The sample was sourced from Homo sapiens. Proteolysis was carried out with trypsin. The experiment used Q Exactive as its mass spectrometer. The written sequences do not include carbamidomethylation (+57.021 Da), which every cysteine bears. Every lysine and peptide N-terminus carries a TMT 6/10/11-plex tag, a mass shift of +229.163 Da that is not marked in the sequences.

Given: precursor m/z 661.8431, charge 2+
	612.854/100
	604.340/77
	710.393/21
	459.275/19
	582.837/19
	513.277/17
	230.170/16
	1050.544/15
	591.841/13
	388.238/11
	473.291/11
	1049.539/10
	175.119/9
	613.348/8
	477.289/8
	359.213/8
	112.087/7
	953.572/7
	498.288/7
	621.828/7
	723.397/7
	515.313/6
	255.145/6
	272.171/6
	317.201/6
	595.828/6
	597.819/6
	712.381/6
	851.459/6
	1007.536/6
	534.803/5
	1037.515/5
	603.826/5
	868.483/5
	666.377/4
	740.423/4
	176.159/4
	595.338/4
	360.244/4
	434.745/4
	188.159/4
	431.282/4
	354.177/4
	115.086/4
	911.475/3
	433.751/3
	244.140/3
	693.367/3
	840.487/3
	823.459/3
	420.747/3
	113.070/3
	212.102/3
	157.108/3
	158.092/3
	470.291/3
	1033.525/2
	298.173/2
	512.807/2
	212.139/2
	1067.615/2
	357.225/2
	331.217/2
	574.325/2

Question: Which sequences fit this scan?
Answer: ERPAGQLS(+79.97)R - 99%

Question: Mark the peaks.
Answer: 112.087 -> R-NH3 immonium; 157.108 -> y1-H2O; 158.092 -> y1-NH3; 175.119 -> y1; 230.170 -> intact tag; 244.140 -> y2-H3PO4; 331.217 -> a1; 354.177 -> int PAGQ; 357.225 -> y3-H3PO4; 359.213 -> b1; 433.751 -> y8-H3PO4^2; 434.745 -> b6^2; 498.288 -> b2-NH3; 515.313 -> b2; 595.338 -> b3-NH3; 612.854 -> precursor-H3PO4^2; 666.377 -> b4-NH3; 710.393 -> y7-H3PO4; 723.397 -> b5-NH3; 740.423 -> b5; 840.487 -> a6; 851.459 -> b6-NH3; 868.483 -> b6

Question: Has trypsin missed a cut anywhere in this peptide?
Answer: Missed sites: 0.

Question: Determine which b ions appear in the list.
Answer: b1, b2, b5 and b6.